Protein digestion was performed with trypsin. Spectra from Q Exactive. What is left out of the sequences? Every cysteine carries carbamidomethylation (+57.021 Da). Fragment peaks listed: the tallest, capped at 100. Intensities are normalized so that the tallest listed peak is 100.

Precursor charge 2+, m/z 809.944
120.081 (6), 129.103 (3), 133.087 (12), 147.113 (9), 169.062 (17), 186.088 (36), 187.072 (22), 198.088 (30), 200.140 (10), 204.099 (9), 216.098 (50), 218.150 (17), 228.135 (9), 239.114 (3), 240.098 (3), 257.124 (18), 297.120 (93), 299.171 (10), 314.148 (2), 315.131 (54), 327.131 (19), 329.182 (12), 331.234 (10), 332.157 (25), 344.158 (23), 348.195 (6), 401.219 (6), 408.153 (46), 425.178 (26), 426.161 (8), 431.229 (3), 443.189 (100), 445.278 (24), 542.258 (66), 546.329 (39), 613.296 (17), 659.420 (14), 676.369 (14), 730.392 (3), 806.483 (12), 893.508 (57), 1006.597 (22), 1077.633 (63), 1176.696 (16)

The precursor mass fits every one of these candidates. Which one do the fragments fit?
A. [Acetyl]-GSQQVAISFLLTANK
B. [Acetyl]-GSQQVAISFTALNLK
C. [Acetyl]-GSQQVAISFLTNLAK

Candidate C, [Acetyl]-GSQQVAISFLTNLAK. b and y ions that find a matching peak: 13 for A, 12 for B and 15 for C.

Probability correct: 99%
Annotated peaks: F immonium (120.081); y1-H2O (129.103); y1 (147.113); b2-H2O (169.062); b2 (187.072); int(SQ-H2O) (198.088); y2-H2O (200.140); int(SQ) (216.098); y2 (218.150); int(QV) (228.135); int(QQ) (257.124); b3-H2O (297.120); int(QVA) (299.171); b3 (315.131); int(LTN) (329.182); y3 (331.234); int(SQQ) (344.158); int(ISF) (348.195); b4-H2O (425.178); b4-NH3 (426.161); b4 (443.189); y4 (445.278); b5 (542.258); y5 (546.329); b6 (613.296); y7 (806.483); y8 (893.508); y9 (1006.597); y10 (1077.633); y11 (1176.696)